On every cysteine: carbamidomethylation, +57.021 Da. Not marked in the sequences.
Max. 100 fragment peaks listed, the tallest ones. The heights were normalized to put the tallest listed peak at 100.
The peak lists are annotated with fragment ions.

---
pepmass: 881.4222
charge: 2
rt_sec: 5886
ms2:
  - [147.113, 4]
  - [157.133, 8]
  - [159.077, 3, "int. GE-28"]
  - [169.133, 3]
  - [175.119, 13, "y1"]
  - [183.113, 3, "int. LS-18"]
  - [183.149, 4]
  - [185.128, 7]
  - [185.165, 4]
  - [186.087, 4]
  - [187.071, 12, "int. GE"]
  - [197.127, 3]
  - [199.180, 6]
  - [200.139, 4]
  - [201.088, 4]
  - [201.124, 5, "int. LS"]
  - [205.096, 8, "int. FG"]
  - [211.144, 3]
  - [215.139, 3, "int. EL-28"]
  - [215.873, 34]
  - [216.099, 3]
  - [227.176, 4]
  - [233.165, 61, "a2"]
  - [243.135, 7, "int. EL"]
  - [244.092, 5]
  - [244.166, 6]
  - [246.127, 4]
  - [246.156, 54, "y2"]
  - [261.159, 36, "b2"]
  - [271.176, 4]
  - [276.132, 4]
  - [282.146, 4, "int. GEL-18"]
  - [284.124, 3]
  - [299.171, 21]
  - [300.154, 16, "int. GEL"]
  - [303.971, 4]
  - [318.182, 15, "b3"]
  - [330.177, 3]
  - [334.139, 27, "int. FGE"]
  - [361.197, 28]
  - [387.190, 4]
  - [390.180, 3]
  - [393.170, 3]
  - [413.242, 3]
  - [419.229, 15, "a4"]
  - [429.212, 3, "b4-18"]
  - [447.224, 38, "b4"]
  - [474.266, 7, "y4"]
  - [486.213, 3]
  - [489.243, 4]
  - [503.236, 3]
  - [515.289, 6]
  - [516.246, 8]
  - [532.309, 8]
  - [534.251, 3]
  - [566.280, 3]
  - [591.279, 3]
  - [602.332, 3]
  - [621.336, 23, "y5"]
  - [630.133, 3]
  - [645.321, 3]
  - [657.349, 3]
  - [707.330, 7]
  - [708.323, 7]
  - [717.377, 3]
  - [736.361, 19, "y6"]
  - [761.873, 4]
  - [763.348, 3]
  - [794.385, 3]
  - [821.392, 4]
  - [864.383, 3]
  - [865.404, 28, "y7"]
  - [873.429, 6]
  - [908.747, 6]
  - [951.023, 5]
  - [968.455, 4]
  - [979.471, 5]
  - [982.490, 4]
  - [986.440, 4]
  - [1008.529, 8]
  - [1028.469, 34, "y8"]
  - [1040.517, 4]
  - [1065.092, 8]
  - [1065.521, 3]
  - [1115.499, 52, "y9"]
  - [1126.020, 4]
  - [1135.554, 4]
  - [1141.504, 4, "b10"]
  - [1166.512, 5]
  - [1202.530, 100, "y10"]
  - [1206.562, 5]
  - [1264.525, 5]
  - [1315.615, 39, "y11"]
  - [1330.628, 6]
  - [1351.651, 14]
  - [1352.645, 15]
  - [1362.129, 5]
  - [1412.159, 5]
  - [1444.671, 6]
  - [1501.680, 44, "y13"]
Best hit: IFGELSSYEDFLDAR
P(correct): 99%
Modified residues: none
Molecular formula: C80H116N18O27
Theoretical neutral mass: 1760.8257 Da
Precursor mass error: +2.3 ppm
Backbone bonds with an ion: 12 of 14
Protein: Leucyl-cystinyl aminopeptidase (LNPEP, A0A3Q1MG97)
Position in protein: 501-515
Taxon: Bos taurus
Neutral mass: 1760.830 Da

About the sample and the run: Species of origin: Bos taurus. Sample details: material: hypothalamic arcuate nucleus. The digestion used trypsin. Fragmentation: HCD; instrument: Q Exactive HF.